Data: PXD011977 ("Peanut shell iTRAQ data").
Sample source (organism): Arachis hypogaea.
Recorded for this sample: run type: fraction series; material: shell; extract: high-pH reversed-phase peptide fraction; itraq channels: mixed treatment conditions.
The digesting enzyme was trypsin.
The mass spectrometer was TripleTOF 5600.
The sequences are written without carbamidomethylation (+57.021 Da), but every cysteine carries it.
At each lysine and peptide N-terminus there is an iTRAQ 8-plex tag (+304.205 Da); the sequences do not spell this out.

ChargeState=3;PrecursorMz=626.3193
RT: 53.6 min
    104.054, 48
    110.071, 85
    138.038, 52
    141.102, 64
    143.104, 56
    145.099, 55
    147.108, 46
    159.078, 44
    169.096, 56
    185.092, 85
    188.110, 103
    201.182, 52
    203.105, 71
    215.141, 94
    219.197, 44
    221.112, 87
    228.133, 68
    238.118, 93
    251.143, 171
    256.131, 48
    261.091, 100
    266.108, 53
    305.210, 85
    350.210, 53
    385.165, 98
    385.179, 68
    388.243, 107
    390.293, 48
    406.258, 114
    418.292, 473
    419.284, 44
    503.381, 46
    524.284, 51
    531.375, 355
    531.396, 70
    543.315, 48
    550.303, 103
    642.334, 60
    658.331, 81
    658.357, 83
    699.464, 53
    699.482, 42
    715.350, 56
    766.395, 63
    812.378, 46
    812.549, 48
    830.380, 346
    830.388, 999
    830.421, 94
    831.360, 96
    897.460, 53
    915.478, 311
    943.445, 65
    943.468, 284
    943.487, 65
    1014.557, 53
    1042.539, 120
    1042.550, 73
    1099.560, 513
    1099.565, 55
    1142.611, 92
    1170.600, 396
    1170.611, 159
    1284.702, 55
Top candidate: THDGDIVGAIMELTT, very high
Elemental formula: C73[13C]7H133N20[15N]O28S; Calculated monoisotopic mass: 1875.9555 Da; Mass error: -10.3 ppm; Share of listed intensity explained: 32%; Cleavages seen: 9 of 14; Stretches of unproven order: G4-D5, I10-L13
Fragment assignments: 221.112 -> y2 | 406.258 -> b1 | 543.315 -> b2 | 658.357 -> b3 | 830.388 -> b5 | 943.487 -> b6 | 1042.550 -> b7 | 1099.565 -> b8 | 1170.611 -> b9 | 203.105 -> y2-H2O | 812.378 -> b5-H2O | 915.478 -> a6 | 1142.611 -> a9 | 228.133 -> int. VGA | 104.054 -> imm. M | 110.071 -> imm. H | 305.210 -> intact tag